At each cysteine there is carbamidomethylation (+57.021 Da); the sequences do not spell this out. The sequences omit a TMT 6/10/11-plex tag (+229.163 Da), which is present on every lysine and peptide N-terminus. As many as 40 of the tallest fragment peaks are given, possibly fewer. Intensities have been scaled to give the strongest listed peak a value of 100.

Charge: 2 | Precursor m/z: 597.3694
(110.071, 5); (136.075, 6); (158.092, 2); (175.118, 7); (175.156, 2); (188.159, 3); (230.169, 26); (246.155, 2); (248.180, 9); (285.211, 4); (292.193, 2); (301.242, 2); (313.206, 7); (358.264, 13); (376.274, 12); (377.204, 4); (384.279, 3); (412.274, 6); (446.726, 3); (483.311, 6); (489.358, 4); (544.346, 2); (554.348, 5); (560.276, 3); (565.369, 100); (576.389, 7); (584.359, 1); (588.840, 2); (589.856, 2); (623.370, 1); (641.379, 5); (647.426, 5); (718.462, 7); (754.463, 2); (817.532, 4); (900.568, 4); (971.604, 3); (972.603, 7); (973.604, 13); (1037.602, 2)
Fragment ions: 376.274 (y1) | 489.358 (y2) | 576.389 (y3) | 647.426 (y4) | 718.462 (y5) | 817.532 (y6) | 377.204 (b1) | 358.264 (y1-H2O) | 412.274 (b2-CH4SO) | 483.311 (b3-CH4SO) | 554.348 (b4-CH4SO) | 641.379 (b5-CH4SO) | 754.463 (b6-CH4SO) | 565.369 (p-CH4SO^2) | 230.169 (whole tag)
Rank 1: M[+15.9949]VAASIK
ID confidence: 90%
Elemental formula: C47[13C]8H98N10[15N]2O14S; Precursor mass error: -1.1 ppm; Backbone bonds with an ion: 6 of 6; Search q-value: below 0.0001; Protein's organism: Mus musculus; Neutral mass: 1192.724 Da; Order not fixed by the main ion series: none

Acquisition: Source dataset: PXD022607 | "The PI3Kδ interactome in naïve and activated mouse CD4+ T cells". Sample origin: Mus musculus. Sample details: material: CD4+ T cell blasts; extract: streptavidin affinity purification; mixed: p110δ-AviTag vs control pull-down, unstimulated vs TCR-stimulated. Enzyme: trypsin. Setup: Q Exactive Plus, HCD.